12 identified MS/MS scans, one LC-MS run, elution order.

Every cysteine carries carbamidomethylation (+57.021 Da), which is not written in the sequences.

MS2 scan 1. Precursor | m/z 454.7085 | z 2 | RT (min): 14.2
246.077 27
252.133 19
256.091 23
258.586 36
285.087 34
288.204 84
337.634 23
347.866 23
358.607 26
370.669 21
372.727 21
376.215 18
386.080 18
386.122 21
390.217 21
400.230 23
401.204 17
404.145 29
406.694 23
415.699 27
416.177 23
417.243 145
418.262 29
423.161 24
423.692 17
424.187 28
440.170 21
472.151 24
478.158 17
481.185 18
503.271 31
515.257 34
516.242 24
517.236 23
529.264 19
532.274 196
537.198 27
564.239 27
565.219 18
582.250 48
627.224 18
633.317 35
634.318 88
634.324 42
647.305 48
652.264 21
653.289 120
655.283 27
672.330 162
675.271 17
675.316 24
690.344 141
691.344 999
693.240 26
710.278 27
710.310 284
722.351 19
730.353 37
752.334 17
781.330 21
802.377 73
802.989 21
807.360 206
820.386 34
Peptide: TPGAEYDR (confidence 0.98)
Observed mass: 907.402 Da
Peak labels: 564.239: y4-H2O | 565.219: y4-NH3 | 582.250: y4 | 653.289: y5 | 710.310: y6 | 807.360: y7
Another precursor seems to contribute: SEGTDEIR (2+), giving 288.204: y2 | 417.243: y3 | 532.274: y4 | 633.317: y5 | 690.344: y6

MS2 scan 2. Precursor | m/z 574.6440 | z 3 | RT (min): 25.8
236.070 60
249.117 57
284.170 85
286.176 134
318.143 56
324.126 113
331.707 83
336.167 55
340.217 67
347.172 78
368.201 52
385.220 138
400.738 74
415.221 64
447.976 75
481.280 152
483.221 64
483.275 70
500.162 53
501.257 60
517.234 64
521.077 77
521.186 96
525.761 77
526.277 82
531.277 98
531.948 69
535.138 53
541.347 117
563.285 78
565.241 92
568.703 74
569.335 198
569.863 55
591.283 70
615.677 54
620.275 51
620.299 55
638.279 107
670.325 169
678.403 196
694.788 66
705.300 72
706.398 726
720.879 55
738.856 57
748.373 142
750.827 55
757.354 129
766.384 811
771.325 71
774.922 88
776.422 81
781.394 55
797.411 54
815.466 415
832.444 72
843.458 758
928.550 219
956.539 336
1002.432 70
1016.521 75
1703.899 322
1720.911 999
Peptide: RLDLAHHLPAQADHK (confidence 0.90)
Observed mass: 1720.910 Da
Peak labels: 284.170: y2 | 324.126: ADH internal | 385.220: b3 | 481.280: b4-NH3 | 483.221: PAQAD internal | 541.347: a5 | 569.335: b5 | 620.275: PAQADH internal | 678.403: a6 | 706.398: b6 | 748.373: y7-H2O | 766.384: y7 | 815.466: a7 | 843.458: b7 | 928.550: a8 | 956.539: b8 | 1016.521: y9

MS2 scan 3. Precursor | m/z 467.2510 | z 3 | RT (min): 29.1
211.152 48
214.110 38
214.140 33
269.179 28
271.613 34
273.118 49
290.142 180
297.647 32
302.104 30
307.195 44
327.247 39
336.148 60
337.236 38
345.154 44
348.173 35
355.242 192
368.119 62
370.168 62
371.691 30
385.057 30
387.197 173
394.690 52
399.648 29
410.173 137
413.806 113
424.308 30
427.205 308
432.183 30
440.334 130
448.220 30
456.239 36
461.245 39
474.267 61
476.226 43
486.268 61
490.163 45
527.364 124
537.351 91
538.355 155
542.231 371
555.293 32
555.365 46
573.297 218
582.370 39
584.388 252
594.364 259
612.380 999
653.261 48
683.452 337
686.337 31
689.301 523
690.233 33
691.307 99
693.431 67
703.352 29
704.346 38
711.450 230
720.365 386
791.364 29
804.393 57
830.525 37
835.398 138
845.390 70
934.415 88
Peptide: RVVLSGVFDHDR (confidence 0.99)
Observed mass: 1398.731 Da
Peak labels: 214.110: y3(2+) | 269.179: b5-H2O(2+) | 273.118: y2-NH3 | 290.142: y2 | 327.247: a3 | 336.148: y5-H2O(2+) | 337.236: b3-H2O | 345.154: y5(2+) | 355.242: b3 | 368.119: DHD internal | 394.690: y6(2+) | 410.173: y3-NH3 | 427.205: y3 | 461.245: precursor-H2O(3+) | 527.364: a5 | 537.351: b5-H2O | 542.231: y4 | 555.365: b5 | 584.388: a6 | 594.364: b6-H2O | 612.380: b6 | 683.452: a7 | 689.301: y5 | 693.431: b7-H2O | 711.450: b7 | 845.390: y7
Another precursor seems to contribute: VDFSVPDR (2+), giving 387.197: y3 | 486.268: y4 | 573.297: y5 | 720.365: y6 | 835.398: y7

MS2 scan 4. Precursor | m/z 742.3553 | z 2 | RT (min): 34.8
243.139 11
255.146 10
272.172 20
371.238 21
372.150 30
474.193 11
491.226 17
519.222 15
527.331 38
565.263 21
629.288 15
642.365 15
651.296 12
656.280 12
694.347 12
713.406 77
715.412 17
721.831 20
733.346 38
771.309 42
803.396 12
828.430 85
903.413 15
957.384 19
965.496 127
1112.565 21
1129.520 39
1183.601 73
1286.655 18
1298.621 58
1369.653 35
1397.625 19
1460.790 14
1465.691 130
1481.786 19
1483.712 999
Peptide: NADAFHDWGVVPR (confidence 0.99)
Observed mass: 1482.696 Da
Peak labels: 255.146: y2-NH3 | 272.172: y2 | 371.238: y3 | 372.150: b4 | 491.226: a5 | 519.222: b5 | 527.331: y5 | 656.280: b6 | 713.406: y6 | 733.346: precursor-H2O(2+) | 771.309: b7 | 828.430: y7 | 957.384: b8 | 965.496: y8 | 1112.565: y9 | 1183.601: y10 | 1298.621: y11 | 1369.653: y12 | 1483.712: precursor

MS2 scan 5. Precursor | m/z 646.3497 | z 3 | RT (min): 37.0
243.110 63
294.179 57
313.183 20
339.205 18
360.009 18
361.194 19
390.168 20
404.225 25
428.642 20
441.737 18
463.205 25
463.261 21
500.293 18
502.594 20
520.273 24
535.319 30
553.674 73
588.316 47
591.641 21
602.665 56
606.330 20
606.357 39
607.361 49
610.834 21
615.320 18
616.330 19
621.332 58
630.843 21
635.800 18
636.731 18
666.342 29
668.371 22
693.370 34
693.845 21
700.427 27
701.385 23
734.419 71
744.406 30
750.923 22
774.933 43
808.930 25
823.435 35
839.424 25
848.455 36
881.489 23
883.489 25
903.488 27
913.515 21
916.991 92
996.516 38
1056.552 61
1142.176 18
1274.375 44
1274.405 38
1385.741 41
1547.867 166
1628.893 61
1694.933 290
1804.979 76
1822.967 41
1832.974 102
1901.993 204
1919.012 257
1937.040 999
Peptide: NQFGRPLKDFQALQFK (confidence 0.99)
Observed mass: 1936.027 Da
Peak labels: 243.110: b2 | 294.179: y2 | 313.183: QAL internal | 361.194: FGR internal | 404.225: y3-H2O | 520.273: b9-NH3(2+) | 535.319: y4 | 606.357: y5 | 610.834: y10-NH3(2+) | 666.342: b11(2+) | 734.419: y6 | 881.489: y7 | 903.488: y15-NH3(2+) | 996.516: y8 | 1056.552: b9 | 1547.867: y13 | 1694.933: y14 | 1804.979: y15-H2O | 1822.967: y15 | 1937.040: precursor

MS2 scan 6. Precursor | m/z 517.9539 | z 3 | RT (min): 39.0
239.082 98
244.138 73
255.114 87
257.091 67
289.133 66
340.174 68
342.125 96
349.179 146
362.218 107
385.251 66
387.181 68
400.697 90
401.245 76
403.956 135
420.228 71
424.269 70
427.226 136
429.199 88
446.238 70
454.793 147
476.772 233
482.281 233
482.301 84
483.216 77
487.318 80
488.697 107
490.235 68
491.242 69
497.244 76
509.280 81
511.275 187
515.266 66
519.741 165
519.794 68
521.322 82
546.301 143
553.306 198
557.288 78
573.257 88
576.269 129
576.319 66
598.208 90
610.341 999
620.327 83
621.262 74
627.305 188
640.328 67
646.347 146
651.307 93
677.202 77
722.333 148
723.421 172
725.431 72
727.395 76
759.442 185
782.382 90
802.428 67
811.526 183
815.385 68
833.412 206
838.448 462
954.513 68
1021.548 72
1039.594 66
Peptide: SLLEASLDLGAGHLR (confidence 0.90)
Observed mass: 1550.840 Da
Peak labels: 362.218: y7(2+) | 482.281: y4 | 511.275: y10-NH3(2+) | 519.794: y10(2+) | 546.301: y11-H2O(2+) | 610.341: y6 | 723.421: y7 | 838.448: y8 | 1021.548: y10-NH3

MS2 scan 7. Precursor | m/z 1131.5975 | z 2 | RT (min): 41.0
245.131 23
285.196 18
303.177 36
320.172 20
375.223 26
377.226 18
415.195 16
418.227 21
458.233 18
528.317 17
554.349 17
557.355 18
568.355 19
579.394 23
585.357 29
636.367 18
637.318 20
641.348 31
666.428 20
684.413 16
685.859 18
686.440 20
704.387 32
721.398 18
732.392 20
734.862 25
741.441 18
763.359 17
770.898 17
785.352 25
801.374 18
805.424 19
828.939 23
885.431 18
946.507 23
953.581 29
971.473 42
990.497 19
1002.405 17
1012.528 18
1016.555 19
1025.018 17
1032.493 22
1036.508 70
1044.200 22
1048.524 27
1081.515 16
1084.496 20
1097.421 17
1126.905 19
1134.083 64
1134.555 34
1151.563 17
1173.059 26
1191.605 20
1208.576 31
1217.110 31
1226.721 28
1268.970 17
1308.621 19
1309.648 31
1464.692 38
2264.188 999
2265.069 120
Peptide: RVMFGEITNPQLATITDLDK (confidence 0.90)
Observed mass: 2261.180 Da
Peak labels: 375.223: y3 | 637.318: b11(2+) | 704.387: y6 | 770.898: b14-H2O(2+) | 805.424: y7 | 1048.524: b9

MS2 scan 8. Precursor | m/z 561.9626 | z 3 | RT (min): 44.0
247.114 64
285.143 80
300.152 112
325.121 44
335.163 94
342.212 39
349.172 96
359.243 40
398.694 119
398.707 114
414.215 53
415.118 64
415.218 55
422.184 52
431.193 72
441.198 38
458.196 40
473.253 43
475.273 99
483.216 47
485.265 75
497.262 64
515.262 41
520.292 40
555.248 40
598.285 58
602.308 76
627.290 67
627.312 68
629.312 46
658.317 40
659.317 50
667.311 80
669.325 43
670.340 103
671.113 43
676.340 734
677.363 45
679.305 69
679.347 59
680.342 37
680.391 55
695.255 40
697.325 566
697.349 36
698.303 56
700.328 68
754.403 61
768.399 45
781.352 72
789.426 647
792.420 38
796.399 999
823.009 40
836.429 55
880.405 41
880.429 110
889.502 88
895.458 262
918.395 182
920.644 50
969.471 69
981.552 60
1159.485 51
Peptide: EGRDPAAVVLDAMLAR (confidence 0.90)
Observed mass: 1682.866 Da
Peak labels: 300.152: LDA internal | 342.212: y3-NH3 | 349.172: b7(2+) | 359.243: y3 | 398.707: b8(2+) | 431.193: LDAM internal | 458.196: b4 | 473.253: y4-NH3 | 555.248: b5 | 659.317: y6-NH3 | 669.325: a7 | 676.340: y6 | 679.305: b7-H2O | 697.325: b7 | 768.399: a8 | 789.426: y7 | 796.399: b8 | 895.458: b9

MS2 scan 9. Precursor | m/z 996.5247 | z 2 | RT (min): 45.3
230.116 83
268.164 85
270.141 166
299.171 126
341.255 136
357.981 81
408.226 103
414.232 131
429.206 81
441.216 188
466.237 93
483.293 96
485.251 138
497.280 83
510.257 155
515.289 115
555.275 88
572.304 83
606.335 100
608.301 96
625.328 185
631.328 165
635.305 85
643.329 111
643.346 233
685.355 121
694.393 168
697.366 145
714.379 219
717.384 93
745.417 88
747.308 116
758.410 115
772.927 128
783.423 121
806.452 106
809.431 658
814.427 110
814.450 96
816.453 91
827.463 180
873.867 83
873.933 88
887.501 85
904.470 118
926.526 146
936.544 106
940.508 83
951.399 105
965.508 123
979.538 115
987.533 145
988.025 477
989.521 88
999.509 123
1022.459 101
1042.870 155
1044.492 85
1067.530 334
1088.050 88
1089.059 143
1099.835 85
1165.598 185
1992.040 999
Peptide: ALTQTGAALVADADALTSFR (confidence 0.99)
Observed mass: 1991.035 Da
Peak labels: 230.116: TGA internal | 268.164: b3-H2O | 414.232: b4 | 497.280: b5-H2O | 510.257: y4 | 515.289: b5 | 555.275: b6-NH3 | 572.304: b6 | 606.335: y5-NH3 | 625.328: b7-H2O | 631.328: y12-NH3(2+) | 643.346: b7 | 694.393: y6 | 714.379: b8 | 809.431: y7 | 827.463: b9 | 904.470: y18(2+) | 926.526: b10 | 979.538: b11-H2O | 987.533: precursor-H2O(2+) | 988.025: precursor-NH3(2+) | 1165.598: y11 | 1992.040: precursor

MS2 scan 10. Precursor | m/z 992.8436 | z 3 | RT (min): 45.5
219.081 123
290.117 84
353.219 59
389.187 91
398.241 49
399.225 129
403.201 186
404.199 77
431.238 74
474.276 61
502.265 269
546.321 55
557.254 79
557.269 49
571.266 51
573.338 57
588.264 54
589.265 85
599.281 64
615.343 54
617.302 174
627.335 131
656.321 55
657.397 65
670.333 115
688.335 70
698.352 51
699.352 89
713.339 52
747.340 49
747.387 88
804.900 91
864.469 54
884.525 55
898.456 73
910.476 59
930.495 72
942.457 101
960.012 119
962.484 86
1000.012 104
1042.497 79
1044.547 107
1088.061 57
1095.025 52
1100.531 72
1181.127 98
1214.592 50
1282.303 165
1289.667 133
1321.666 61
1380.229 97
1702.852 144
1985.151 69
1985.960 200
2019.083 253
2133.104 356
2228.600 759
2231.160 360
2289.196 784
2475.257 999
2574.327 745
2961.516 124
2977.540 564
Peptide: SMALVDAGVDVVVIDTAHGHSSQVAAAVTR (confidence 0.90)
Observed mass: 2975.509 Da
Peak labels: 219.081: b2 | 290.117: b3 | 399.225: ALVD internal | 403.201: b4 | 474.276: a5 | 502.265: b5 | 599.281: b6-H2O | 617.302: b6 | 688.335: b7 | 910.476: y18(2+) | 960.012: y19(2+) | 1702.852: y17-H2O | 2133.104: y21 | 2289.196: y23 | 2475.257: y25 | 2574.327: y26

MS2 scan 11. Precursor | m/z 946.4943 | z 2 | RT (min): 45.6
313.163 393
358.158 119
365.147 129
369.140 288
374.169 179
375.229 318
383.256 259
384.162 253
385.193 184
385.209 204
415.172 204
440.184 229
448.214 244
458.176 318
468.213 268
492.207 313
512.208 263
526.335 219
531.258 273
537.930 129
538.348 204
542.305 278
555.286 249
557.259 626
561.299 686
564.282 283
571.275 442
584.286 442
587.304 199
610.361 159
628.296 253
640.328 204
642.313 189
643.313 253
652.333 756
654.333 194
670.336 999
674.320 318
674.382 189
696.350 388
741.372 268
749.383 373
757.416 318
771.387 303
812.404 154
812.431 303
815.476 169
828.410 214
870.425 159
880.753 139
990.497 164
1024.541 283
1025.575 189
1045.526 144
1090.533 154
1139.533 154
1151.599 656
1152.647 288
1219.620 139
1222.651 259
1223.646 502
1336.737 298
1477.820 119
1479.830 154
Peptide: GVEEAALAAGYSVLLGDTR (confidence 0.90)
Observed mass: 1890.974 Da
Peak labels: 358.158: VEE internal | 374.169: y3-NH3 | 385.209: EAAL internal | 448.214: y4 | 468.213: b5-H2O | 557.259: b6 | 561.299: y5 | 652.333: b7-H2O | 670.336: b7 | 674.382: y6 | 741.372: b8 | 812.404: b9 | 1151.599: y11 | 1222.651: y12 | 1477.820: y15

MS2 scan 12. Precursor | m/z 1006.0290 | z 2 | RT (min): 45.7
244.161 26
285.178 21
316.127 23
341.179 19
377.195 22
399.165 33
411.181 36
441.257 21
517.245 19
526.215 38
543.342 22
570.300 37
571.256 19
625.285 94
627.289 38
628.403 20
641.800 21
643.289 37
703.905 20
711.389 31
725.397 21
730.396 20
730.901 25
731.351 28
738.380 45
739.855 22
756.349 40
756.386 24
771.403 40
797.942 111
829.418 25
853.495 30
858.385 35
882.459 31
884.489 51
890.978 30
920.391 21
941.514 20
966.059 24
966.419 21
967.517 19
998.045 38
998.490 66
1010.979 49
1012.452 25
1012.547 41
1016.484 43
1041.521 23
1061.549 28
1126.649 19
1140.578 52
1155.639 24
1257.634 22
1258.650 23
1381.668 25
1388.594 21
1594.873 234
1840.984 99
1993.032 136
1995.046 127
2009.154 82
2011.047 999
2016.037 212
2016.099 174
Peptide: ETWPGSVVGTLLTATVDHK (confidence 0.90)
Observed mass: 2010.043 Da
Peak labels: 399.165: b3-H2O | 571.256: b5 | 771.403: y7 | 797.942: y16(2+) | 882.459: y17-NH3(2+) | 884.489: y8 | 890.978: y17(2+) | 941.514: y18(2+) | 1155.639: y11 | 1594.873: y16 | 2011.047: precursor

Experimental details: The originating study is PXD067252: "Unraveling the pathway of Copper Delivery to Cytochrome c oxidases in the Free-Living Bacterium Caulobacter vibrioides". The sample was prepared from Caulobacter vibrioides NA1000. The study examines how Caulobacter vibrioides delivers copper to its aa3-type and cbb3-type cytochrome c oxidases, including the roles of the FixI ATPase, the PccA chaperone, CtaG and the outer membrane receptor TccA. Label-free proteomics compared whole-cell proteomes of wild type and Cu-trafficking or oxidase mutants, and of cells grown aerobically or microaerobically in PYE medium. The sample: strain: NA1000; material: whole cells. Digestion of the proteins employed trypsin. Data acquired on timsTOF Pro.